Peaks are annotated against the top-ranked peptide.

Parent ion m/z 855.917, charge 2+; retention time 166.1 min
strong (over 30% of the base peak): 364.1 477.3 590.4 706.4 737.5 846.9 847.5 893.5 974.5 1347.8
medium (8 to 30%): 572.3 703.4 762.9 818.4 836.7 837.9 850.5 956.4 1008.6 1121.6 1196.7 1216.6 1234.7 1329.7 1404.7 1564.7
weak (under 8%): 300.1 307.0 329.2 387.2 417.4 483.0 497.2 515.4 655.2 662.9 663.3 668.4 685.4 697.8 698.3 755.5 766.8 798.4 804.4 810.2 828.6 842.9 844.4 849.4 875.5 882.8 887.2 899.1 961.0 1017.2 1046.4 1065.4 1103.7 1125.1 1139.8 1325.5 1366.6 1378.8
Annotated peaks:
364.1: y3 +GC(cam)K
477.3: y4 +L
590.4: y5 +L
737.5: y6 +F
836.7: y7 +V
893.5: y8 +G
1008.6: y9 +D
1196.7: y11 +GM
662.9: y12^2 +Q
706.4: y13^2 +S
762.9: y14^2 +L
798.4: y15^2 +A
300.1: b3 +DAL
387.2: b4 +S
515.4: b5 +Q
572.3: b6 +G
703.4: b7 +M
818.4: b8 +D
974.5: b10 +GV
1234.7: b12 +FL
1347.8: b13 +L
1404.7: b14 +G
1564.7: b15 +C(cam)
497.2: b5-H2O
685.4: b7-H2O
956.4: b10-H2O
1216.6: b12-H2O
1329.7: b13-H2O
1121.6: b11 or y10-H2O
846.9: p-H2O^2
Peptide: DALSQGMDGVFLLGC(cam)K, 99%
Mods: carbamidomethylation on C15; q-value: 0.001

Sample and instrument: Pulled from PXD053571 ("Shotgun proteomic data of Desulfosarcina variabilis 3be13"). Organism of origin: Desulfosarcina variabilis str. Montpellier. Conditions of this sample: strain: 3be13; material: cell pellet. Protease used: trypsin. The instrument was Bruker Daltonics amaZon series. Fragment m/z values are accurate only to about 0.5.